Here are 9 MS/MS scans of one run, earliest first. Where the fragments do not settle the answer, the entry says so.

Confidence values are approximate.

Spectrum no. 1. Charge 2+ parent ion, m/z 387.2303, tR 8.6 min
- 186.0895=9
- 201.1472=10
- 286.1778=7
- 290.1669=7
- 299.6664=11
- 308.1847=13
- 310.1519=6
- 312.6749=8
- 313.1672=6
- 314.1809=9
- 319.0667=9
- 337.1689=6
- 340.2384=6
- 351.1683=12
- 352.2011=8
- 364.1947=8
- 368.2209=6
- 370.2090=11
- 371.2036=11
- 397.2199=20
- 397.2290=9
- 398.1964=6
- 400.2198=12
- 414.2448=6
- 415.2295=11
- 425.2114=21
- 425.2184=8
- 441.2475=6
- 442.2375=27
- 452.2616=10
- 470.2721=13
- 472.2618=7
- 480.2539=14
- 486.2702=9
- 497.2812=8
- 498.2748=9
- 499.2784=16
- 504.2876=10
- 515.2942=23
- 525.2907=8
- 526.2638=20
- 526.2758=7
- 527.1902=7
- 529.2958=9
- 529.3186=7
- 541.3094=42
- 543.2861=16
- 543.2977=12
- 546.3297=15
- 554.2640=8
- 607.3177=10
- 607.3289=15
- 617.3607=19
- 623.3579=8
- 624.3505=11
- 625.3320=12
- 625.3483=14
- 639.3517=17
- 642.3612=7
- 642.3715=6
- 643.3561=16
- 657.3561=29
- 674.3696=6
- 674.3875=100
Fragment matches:
186.0895,b2
314.1809,b3
415.2295,b4
486.2702,b5
543.2861,b6
286.1778,y6-NH3 2+
397.2199,b4-H2O
398.1964,b4-NH3
526.2638,b6-NH3
639.3517,b7-NH3
515.2942,a6
ID: QGKTAGLV [uncertain]; VGAKNATL [outside chance]

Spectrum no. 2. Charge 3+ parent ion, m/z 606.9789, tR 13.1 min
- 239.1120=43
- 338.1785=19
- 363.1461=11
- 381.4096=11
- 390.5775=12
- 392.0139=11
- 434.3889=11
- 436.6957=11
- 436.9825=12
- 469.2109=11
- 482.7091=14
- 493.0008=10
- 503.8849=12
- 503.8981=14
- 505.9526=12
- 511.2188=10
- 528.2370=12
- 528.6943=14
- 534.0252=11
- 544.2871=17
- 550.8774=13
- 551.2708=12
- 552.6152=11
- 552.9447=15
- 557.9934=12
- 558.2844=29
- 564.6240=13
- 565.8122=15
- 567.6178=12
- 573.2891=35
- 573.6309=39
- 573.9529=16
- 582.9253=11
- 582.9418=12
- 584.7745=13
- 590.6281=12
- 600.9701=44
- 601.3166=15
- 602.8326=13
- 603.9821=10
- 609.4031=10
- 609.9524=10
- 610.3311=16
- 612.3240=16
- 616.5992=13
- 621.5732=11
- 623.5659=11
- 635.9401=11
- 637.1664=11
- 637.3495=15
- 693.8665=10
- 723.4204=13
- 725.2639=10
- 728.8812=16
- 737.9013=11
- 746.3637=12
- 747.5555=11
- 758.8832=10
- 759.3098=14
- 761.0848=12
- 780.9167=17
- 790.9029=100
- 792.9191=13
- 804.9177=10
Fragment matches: nothing assigned
ID: no confident match

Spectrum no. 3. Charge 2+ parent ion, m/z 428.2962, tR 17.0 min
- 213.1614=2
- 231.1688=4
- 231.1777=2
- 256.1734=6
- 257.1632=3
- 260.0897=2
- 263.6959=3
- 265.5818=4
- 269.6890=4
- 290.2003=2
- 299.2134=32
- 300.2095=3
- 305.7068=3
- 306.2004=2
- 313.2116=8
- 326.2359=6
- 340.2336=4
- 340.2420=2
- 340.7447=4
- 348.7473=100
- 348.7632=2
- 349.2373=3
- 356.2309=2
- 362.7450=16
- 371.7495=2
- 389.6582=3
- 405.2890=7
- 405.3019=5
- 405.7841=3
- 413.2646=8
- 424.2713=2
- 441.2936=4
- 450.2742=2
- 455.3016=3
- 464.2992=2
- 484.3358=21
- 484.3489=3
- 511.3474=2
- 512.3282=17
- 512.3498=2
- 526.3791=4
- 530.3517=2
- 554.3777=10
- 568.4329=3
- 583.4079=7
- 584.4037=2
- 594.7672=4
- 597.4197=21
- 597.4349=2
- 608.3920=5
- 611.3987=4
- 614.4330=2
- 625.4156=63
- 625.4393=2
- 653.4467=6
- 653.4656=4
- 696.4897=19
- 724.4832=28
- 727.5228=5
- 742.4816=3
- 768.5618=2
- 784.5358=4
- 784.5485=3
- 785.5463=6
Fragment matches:
231.1688,y2
727.5228,y6
784.5358,y7
257.1632,b3
413.2646,b4
512.3282,b5
625.4156,b6
313.2116,b6 2+
724.4832,b7
362.7450,b7 2+
213.1614,y2-H2O
608.3920,b6-NH3
484.3358,a5
597.4197,a6
696.4897,a7
441.2936,int. GKRV
ID: AGKRVLVL [probable]
Modified residues: none
Elemental formula: C39H74N12O9
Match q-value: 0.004

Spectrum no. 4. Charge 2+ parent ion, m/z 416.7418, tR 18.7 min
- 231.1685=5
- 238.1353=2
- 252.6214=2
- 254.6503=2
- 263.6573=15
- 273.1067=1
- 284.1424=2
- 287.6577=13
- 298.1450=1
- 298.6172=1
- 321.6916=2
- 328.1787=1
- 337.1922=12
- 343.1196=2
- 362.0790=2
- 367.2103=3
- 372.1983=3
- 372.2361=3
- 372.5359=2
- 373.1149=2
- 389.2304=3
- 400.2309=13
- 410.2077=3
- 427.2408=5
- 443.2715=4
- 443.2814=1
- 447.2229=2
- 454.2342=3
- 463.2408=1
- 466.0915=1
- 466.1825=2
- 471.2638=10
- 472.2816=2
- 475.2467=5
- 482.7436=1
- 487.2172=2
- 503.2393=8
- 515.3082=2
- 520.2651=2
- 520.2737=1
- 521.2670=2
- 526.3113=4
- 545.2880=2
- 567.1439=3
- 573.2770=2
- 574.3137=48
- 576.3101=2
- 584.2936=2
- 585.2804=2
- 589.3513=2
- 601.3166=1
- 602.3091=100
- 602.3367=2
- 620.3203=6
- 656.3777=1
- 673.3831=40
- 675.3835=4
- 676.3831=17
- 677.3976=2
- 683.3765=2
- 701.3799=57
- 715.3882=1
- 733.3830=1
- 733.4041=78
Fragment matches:
231.1685,y2
589.3513,y5
676.3831,y6
733.4041,y7
367.2103,y7 2+
400.2309,b4
471.2638,b5
602.3091,b6
701.3799,b7
715.3882,y7-H2O
584.2936,b6-H2O
585.2804,b6-NH3
372.2361,a4
443.2715,a5
574.3137,a6
673.3831,a7
372.1983,int. GSRA
ID: VGSRAMVL [secure]
Modified residues: none
Elemental formula: C35H65N11O10S
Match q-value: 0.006

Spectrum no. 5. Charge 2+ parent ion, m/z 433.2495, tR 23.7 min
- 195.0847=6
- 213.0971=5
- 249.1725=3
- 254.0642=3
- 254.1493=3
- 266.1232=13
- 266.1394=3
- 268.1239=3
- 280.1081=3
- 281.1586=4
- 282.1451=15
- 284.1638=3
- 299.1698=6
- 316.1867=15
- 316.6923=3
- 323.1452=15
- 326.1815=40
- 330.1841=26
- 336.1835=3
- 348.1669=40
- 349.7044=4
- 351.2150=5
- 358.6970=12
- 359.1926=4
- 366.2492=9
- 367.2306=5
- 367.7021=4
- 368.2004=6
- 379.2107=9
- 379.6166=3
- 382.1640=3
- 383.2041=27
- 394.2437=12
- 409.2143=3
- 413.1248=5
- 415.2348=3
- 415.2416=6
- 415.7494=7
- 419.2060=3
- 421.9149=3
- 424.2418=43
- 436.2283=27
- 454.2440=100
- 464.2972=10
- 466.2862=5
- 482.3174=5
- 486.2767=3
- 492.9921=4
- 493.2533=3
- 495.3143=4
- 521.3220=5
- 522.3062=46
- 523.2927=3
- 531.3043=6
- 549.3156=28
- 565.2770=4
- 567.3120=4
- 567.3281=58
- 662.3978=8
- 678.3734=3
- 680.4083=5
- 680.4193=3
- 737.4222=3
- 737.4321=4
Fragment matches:
326.1815,y3
383.2041,y4
454.2440,y5
567.3281,y6
284.1638,y6 2+
680.4083,y7
737.4321,y8
299.1698,b3
367.7021,b8 2+
281.1586,b3-H2O
282.1451,b3-NH3
394.2437,b4-H2O
522.3062,b6-H2O
523.2927,b6-NH3
330.1841,b7-H2O 2+
358.6970,b8-H2O 2+
359.1926,b8-NH3 2+
424.2418,p-H2O 2+
266.1232,int. AGH
323.1452,int. AGHG
379.2107,int. LAGH
ID: QGLLAGHGL [probable]
Modified residues: none
Elemental formula: C38H64N12O11
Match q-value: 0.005

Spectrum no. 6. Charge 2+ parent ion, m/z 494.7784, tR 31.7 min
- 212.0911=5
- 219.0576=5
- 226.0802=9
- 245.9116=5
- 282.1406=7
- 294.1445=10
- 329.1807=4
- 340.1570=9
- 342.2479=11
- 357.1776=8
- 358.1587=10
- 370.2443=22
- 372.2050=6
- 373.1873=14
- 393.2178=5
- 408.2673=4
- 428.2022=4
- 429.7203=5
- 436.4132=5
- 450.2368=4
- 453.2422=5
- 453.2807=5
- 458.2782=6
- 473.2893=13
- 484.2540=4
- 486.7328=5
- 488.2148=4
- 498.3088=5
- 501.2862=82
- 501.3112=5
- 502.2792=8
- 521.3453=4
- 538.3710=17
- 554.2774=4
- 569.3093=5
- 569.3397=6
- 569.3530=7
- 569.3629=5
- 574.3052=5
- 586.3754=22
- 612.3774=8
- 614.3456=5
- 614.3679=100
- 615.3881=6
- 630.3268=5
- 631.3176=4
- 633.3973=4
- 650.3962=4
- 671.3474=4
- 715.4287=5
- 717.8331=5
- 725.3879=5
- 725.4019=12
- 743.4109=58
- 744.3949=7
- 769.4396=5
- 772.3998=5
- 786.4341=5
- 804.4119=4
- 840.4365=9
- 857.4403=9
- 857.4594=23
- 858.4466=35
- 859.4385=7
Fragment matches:
370.2443,b4
501.2862,b5
614.3679,b6
743.4109,b7
372.2050,b7 2+
857.4594,b8
357.1776,y3-H2O
358.1587,y3-NH3
484.2540,b5-NH3
725.4019,b7-H2O
840.4365,b8-NH3
342.2479,a4
473.2893,a5
586.3754,a6
373.1873,int. GALM
488.2148,int. MLEN
ID: KGALMLENL [probable]
Modified residues: none
Elemental formula: C43H77N11O13S
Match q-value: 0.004

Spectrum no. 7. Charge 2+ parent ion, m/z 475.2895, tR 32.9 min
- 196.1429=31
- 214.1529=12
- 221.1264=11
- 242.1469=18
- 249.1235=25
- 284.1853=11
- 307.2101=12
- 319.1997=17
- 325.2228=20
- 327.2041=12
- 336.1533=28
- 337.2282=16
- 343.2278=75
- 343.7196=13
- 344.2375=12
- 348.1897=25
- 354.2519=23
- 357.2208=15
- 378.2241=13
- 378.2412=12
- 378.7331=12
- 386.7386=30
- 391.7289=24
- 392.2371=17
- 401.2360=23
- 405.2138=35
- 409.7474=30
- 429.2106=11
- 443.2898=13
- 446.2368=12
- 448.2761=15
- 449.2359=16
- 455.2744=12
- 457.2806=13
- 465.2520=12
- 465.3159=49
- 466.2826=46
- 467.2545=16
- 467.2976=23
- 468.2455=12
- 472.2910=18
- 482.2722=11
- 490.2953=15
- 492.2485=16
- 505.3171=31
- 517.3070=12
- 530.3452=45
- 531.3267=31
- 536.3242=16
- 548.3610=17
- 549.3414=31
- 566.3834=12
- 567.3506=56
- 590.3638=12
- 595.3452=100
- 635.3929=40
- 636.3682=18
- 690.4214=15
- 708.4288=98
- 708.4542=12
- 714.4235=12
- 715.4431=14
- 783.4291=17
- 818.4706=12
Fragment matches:
467.2545,y4
595.3452,y5
708.4288,y6
242.1469,b2
818.4706,b7
409.7474,b7 2+
348.1897,y3-H2O
449.2359,y4-H2O
690.4214,y6-H2O
337.2282,b3-H2O
465.3159,b4-H2O
567.3506,b5-NH3
714.4235,b6-NH3
357.2208,b6-H2O 2+
401.2360,b7-NH3 2+
214.1529,a2
466.2826,p-H2O 2+
336.1533,int. TFS
ID: QILKTFSL [favoured]

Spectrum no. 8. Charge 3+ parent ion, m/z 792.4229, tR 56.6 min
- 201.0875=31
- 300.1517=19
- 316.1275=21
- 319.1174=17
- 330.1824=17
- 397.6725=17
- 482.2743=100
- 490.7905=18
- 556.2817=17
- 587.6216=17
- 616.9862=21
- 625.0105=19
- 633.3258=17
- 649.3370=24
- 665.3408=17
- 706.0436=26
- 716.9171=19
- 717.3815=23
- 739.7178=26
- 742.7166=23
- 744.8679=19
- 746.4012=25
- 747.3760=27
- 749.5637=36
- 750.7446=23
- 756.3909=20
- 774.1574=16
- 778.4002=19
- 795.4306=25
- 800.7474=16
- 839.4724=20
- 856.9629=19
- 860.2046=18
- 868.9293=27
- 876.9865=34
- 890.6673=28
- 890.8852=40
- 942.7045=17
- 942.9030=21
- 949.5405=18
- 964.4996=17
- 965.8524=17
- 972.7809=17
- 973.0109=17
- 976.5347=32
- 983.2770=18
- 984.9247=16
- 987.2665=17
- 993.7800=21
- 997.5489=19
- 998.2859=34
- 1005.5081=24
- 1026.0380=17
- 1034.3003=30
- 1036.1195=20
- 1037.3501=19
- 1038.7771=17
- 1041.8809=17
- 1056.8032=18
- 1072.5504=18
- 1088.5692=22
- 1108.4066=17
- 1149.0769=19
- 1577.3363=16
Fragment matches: nothing assigned
ID: unknown

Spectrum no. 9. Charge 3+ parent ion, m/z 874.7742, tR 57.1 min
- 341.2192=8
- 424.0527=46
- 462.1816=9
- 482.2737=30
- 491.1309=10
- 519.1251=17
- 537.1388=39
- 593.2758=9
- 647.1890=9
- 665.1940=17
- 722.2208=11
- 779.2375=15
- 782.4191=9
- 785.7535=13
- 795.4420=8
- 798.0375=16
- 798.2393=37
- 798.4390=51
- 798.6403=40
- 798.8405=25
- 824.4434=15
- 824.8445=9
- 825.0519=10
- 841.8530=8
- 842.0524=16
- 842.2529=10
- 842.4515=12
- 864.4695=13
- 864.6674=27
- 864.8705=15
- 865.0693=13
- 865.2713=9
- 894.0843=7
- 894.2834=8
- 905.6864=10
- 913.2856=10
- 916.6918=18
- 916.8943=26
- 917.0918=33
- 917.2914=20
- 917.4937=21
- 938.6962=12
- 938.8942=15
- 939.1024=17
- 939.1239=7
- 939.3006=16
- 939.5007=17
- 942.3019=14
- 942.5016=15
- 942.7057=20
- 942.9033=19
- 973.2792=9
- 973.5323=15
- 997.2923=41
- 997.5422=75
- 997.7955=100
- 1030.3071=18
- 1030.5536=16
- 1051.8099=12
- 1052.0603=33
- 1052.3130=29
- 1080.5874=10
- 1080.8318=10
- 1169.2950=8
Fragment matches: nothing assigned
ID: unidentified

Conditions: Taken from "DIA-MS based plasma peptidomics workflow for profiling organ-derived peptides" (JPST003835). Sample from Mus musculus. Conditions of this sample: material: plasma; extract: endogenous peptide extract. The peptides were analyzed without enzymatic digestion. Which instrument? timsTOF HT.